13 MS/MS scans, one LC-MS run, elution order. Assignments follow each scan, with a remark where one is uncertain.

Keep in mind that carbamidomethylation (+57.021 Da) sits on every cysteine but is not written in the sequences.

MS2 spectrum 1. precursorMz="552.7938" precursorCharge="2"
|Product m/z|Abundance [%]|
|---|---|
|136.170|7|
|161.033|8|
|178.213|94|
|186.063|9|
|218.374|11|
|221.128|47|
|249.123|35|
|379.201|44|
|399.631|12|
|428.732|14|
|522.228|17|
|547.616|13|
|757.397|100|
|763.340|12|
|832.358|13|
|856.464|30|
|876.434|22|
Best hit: TFVPK[+114.0429]NER
Conf.: fairly high, 90%
Chemical formula: C48H77N15O15
Precursor error: +0.6 ppm
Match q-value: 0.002
Source protein: RNA cytosine C(5)-methyltransferase NSUN2 (NSUN2, Q08J23)
Precursor neutral mass: 1103.573 Da
Explained peaks:
ion	m/z
a(2)	221.128
b(2)	249.123
y(5)^2+	379.201
y(6)^2+	428.732
y(5)	757.397
y(6)	856.464

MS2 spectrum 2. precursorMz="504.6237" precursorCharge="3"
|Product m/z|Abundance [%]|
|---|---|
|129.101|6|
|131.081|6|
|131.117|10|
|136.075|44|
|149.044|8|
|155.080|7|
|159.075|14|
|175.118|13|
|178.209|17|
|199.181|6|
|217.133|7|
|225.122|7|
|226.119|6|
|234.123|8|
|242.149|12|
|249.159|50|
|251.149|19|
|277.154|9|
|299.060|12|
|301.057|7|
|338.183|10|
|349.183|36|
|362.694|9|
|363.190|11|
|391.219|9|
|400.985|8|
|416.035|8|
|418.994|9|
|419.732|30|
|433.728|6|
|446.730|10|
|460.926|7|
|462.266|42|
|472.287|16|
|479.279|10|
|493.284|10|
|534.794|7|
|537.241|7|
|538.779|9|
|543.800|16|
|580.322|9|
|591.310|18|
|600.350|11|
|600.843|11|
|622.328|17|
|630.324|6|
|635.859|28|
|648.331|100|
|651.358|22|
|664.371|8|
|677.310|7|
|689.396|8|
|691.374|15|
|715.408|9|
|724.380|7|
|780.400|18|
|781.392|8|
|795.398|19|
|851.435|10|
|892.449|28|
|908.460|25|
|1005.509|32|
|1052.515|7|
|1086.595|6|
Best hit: LQALEK[+114.0429]DKPSLR
Conf.: fairly high, 90%
Other contenders: LQALEKDK[+114.0429]PSLR [very low, 5%]
Same sequence; the site is what is uncertain.
Chemical formula: C65H114N20O21
Precursor error: +1.7 ppm
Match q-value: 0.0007
Source protein: Ribonuclease inhibitor (RNH1, P13489)
Precursor neutral mass: 1510.849 Da
Explained peaks for the leading candidate:
ion	m/z
y(1)	175.118
b(2)-NH3	225.122
b(2)	242.149
y(4)	472.287
y(7)^2+	479.279
y(8)-H2O^2+	534.794
y(8)^2+	543.800
y(10)^2+	635.859
y(11)-NH3^2+	691.374
y(6)	715.408
y(8)	1086.595

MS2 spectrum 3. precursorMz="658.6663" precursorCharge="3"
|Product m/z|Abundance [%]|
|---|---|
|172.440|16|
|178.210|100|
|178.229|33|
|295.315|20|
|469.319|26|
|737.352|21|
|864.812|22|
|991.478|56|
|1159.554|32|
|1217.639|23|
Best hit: LLK[+114.0429]WCPAPDCHHVVK
Conf.: low, 60%
Precursor neutral mass: 1972.977 Da
Explained peaks:
ion	m/z
b(3)	469.319
y(8)	991.478
y(10)	1159.554

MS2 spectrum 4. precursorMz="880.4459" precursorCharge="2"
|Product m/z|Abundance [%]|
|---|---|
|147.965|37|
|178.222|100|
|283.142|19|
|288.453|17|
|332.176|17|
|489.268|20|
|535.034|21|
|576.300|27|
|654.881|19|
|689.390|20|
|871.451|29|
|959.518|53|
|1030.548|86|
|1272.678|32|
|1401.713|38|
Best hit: SAAEEK[+114.0429]AAQALSVQDK
Conf.: fairly high, 90%
Chemical formula: C72H122N22O29
Precursor error: +1.4 ppm
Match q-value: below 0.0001
Source protein: Reduced folate transporter (SLC19A1, P41440)
Precursor neutral mass: 1758.877 Da
Explained peaks:
ion	m/z
y(4)	489.268
y(5)	576.300
y(6)	689.390
prec-H2O^2+	871.451
y(9)	959.518
y(10)	1030.548
y(11)	1272.678
y(12)	1401.713

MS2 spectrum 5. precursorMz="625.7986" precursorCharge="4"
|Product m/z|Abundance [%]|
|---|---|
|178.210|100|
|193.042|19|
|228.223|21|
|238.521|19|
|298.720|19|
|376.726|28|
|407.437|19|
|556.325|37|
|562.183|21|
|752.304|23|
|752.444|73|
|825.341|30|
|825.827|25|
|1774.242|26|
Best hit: FQEM[+15.9949]K[+114.0429]MQEHSDQVPVGNIPR
Conf.: very low, 35%
Other contenders: FQEMK[+114.0429]M[+15.9949]QEHSDQVPVGNIPR [very low, 25%]
Same sequence; the site is what is uncertain.
Precursor neutral mass: 2499.165 Da
Explained peaks for the leading candidate:
ion	m/z
y(7)^2+	376.726
y(5)	556.325
b(11)-H2O^2+	752.304
y(7)	752.444
b(12)^2+	825.341

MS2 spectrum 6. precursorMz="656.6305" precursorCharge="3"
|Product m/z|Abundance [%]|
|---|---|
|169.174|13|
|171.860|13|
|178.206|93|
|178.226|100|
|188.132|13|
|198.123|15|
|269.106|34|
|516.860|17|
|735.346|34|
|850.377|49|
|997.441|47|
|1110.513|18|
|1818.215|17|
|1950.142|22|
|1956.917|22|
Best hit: MHESMK[+114.0429]LFDSICNNK
Conf.: fairly high, 90%
Chemical formula: C81H130N24O27S3
Precursor error: -0.1 ppm
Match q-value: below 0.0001
Precursor neutral mass: 1966.870 Da
Explained peaks:
ion	m/z
b(2)	269.106
y(6)	735.346
y(7)	850.377
y(8)	997.441
y(9)	1110.513

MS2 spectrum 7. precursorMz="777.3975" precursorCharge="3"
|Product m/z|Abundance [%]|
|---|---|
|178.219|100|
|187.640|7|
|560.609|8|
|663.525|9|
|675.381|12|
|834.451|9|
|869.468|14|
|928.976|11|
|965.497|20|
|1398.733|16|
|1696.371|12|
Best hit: LTSTATK[+114.0429]DPEGFVGHPVNAFK
Conf.: low, 60%
Precursor neutral mass: 2329.171 Da
Explained peaks:
ion	m/z
y(6)	675.381
y(8)	869.468
y(16)^2+	928.976
y(13)	1398.733

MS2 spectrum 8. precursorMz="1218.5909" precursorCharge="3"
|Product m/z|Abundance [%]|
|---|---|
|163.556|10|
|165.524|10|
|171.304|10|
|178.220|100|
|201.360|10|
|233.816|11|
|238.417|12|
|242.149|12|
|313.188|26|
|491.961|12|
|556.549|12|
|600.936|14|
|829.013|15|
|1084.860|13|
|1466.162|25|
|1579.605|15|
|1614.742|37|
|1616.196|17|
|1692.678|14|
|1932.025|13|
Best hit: IQALPTVPVTEEHVGSGLECPVCK[+114.0429]DDYALGER
Conf.: low, 60%
Precursor neutral mass: 3652.751 Da
Explained peaks:
ion	m/z
b(2)	242.149
b(3)	313.188
y(25)^2+	1466.162
y(28)^2+	1614.742

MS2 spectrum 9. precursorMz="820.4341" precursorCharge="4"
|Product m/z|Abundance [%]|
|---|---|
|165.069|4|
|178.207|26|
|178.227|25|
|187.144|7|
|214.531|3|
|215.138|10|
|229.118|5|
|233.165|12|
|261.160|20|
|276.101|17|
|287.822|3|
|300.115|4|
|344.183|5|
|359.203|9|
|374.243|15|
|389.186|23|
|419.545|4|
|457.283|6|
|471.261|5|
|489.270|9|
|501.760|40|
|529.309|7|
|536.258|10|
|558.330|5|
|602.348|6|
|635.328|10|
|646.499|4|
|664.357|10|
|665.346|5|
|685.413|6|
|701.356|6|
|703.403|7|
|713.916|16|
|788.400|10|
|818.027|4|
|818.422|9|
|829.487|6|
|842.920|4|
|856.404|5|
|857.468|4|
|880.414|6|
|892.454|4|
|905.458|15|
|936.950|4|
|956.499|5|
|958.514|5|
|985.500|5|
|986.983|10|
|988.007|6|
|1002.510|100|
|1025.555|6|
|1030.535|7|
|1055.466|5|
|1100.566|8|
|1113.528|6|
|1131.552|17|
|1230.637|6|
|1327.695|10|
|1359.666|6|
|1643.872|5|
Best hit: GGM[+15.9949]QIFVK[+114.0429]TLTGKTITLEVEPSDTIENVK
Conf.: medium, 75%
Other contenders: GGM[+15.9949]QIFVKTLTGK[+114.0429]TITLEVEPSDTIENVK [very low, 10%]
Same sequence; the site is what is uncertain.
Precursor neutral mass: 3277.707 Da
Explained peaks for the leading candidate:
ion	m/z
internal TLE	344.183
internal M[+15.9949]QI	389.186
y(4)-H2O	471.261
y(4)	489.270
y(9)^2+	501.760
internal M[+15.9949]QIF	536.258
y(5)	602.348
y(6)	703.403
y(7)	818.422
y(8)	905.458
y(17)^2+	958.514
y(9)	1002.510
y(10)	1131.552
y(11)	1230.637
y(12)	1359.666

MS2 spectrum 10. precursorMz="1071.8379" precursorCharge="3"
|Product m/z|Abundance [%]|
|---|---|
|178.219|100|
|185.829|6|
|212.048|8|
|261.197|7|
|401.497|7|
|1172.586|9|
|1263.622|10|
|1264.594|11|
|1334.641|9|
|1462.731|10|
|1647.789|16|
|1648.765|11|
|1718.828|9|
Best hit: ECVTFAADEPVYIAGQQAFFNYSTSK[+114.0429]R
Conf.: low, 60%
Precursor neutral mass: 3212.492 Da
Explained peaks:
ion	m/z
y(9)	1263.622
y(10)	1334.641
y(11)	1462.731
y(13)	1647.789
y(14)	1718.828

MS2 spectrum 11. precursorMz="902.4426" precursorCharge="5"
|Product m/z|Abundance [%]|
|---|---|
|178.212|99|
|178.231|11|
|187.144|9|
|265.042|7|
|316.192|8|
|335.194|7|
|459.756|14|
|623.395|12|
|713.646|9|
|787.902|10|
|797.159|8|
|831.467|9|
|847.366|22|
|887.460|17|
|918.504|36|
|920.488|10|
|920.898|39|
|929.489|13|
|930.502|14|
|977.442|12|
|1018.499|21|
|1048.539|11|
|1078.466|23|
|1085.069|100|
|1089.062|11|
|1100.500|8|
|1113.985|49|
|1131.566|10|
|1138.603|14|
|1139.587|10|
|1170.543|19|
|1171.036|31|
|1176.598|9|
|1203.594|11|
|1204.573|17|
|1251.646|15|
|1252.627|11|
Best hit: GSDPSTHQRPPSEMADFLSDAIPGLK[+114.0429]INQQEEPGFEVITR
Conf.: low, 60%
Precursor neutral mass: 4507.177 Da
Explained peaks:
ion	m/z
y(8)^2+	459.756
b(16)^2+	847.366
y(8)	918.504
b(17)^2+	920.898
b(18)^2+	977.442
b(20)^2+	1078.466
y(18)^2+	1085.069
b(21)^2+	1113.985
b(22)^2+	1170.543
b(22)^2+ 13C	1171.036
y(10)	1176.598

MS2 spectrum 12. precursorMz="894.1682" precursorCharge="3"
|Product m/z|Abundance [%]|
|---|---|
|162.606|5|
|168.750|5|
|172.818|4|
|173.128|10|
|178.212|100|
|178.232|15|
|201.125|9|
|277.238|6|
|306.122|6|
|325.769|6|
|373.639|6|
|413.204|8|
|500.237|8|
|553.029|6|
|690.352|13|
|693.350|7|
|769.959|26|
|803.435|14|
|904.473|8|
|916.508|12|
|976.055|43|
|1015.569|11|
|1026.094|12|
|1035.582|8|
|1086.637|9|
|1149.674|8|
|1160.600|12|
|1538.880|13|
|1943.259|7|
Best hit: SLETSLVPLSDPK[+114.0429]LAVLITNSNVR
Conf.: fairly high, 90%
Chemical formula: C117H202N32O39
Precursor error: +0.8 ppm
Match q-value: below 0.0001
Source protein: Galactokinase (GALK1, P51570)
Precursor neutral mass: 2679.483 Da
Explained peaks:
ion	m/z
a(2)	173.128
b(2)	201.125
b(4)-H2O	413.204
b(5)-H2O	500.237
y(6)	690.352
y(13)^2+	769.959
y(7)	803.435
y(8)	916.508
y(17)^2+	976.055
y(9)	1015.569
y(10)	1086.637
y(13)	1538.880

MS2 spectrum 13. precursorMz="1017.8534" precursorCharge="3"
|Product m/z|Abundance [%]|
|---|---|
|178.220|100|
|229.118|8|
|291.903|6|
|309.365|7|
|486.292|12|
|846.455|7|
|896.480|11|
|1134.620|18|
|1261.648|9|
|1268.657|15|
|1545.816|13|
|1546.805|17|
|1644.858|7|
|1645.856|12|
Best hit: VEGTEPTTAFNLFVGNLNFNK[+114.0429]SAPELK
Conf.: fairly high, 90%
Chemical formula: C137H211N35O44
Precursor error: +1.1 ppm
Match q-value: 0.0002
Source protein: Nucleolin (NCL, P19338)
Precursor neutral mass: 3050.538 Da
Explained peaks:
ion	m/z
b(2)	229.118
y(4)	486.292
y(15)^2+	896.480
y(10)	1261.648
y(22)^2+	1268.657
y(13)	1545.816
y(14)	1644.858
y(14) 13C	1645.856

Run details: Source organism: Homo sapiens. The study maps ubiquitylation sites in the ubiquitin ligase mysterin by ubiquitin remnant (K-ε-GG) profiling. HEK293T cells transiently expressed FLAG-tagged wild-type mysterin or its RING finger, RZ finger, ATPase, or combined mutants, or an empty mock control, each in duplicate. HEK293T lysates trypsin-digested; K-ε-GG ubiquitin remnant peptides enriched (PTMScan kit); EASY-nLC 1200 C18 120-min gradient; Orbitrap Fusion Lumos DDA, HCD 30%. Conditions of this sample: strain: HEK293T; material: cells; genotype: mysterin ATPase mutant (K2426A/K2775A) overexpression; extract: K-ε-GG ubiquitin remnant peptide enrichment. Proteins were cut into peptides with trypsin. Setup: Orbitrap Fusion Lumos, HCD.